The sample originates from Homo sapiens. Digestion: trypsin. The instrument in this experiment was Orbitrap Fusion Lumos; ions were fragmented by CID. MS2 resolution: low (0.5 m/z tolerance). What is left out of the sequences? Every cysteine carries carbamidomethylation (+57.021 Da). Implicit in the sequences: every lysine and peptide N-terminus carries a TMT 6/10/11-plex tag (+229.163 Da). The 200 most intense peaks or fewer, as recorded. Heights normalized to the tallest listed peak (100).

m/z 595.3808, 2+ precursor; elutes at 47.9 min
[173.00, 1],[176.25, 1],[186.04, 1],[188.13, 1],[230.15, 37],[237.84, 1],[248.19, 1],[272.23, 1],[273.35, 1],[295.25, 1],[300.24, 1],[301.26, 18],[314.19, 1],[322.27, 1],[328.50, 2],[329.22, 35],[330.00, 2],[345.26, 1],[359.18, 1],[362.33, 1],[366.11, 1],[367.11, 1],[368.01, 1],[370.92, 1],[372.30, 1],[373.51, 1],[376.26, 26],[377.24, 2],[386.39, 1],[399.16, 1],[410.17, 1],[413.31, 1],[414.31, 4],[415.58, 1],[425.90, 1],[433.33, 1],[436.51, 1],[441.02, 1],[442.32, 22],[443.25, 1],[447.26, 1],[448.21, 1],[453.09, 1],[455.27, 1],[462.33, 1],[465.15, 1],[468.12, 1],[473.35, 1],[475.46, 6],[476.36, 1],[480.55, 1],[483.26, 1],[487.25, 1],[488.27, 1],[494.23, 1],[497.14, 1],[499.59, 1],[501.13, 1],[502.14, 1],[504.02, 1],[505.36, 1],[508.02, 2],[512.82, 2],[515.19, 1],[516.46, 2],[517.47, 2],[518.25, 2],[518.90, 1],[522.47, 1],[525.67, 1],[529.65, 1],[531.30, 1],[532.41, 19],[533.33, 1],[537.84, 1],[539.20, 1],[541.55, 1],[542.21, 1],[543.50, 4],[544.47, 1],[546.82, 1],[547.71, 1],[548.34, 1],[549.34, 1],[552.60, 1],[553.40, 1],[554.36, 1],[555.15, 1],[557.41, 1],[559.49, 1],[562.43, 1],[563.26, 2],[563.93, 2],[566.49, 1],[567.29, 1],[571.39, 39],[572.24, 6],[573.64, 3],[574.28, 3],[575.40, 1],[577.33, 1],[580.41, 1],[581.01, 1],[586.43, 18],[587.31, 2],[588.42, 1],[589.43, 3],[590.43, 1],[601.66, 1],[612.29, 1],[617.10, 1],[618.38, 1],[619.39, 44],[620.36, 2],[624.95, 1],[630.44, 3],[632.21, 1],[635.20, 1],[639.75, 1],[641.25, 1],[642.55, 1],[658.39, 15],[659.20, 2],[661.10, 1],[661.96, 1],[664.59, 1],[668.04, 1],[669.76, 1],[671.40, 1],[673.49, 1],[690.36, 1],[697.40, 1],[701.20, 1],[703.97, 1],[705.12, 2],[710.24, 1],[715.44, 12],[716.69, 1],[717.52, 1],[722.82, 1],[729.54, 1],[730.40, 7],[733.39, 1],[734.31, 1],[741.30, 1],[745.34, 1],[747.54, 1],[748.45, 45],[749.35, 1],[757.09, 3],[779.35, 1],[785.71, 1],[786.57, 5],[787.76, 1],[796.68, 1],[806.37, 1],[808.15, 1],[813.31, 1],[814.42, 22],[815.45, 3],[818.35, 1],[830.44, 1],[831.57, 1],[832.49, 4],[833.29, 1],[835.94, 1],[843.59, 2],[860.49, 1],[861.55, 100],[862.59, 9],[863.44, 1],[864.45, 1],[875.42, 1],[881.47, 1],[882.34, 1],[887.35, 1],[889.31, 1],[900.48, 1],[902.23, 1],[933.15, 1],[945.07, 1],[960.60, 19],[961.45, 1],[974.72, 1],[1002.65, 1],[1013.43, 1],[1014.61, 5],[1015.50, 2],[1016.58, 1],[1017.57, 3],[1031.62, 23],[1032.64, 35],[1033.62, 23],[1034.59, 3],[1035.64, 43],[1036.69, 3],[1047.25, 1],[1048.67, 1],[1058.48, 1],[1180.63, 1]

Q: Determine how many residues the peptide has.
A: The peptide has 7 residues.

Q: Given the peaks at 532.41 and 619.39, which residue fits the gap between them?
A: The spacing of 86.98 matches serine (S), whose residue mass is 87.03.

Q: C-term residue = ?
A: K, that is, lysine.

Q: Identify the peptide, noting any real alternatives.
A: VIESGVK - 0.99

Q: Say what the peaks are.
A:
* 301.26 = a1
* 329.22 = b1
* 376.26 = y1
* 377.24 = y1 isotope
* 414.31 = a2
* 442.32 = b2
* 443.25 = b2 isotope
* 475.46 = y2
* 476.36 = y2 isotope
* 532.41 = y3
* 533.33 = y3 isotope
* 543.50 = a3
* 571.39 = b3
* 572.24 = b3 isotope
* 586.43 = parent-H2O++
* 619.39 = y4
* 620.36 = y4 isotope
* 630.44 = a4
* 658.39 = b4
* 659.20 = b4 isotope
* 715.44 = b5
* 730.40 = y5-H2O
* 748.45 = y5
* 749.35 = y5 isotope
* 786.57 = a6
* 814.42 = b6
* 815.45 = b6 isotope
* 843.59 = y6-H2O
* 861.55 = y6
* 862.59 = y6 isotope

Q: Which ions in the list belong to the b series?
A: b1, b2, b3, b4, b5 and b6.

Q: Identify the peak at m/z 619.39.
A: At m/z 619.39 the ion is y4, which denotes the last 4 residues (SGVK), charge 1+.

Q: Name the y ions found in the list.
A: y1, y2, y3, y4, y5 and y6.

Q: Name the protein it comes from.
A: Pyridine nucleotide-disulfide oxidoreductase domain-containing protein 1 (PYROXD1, Q8WU10), residues 82 to 88.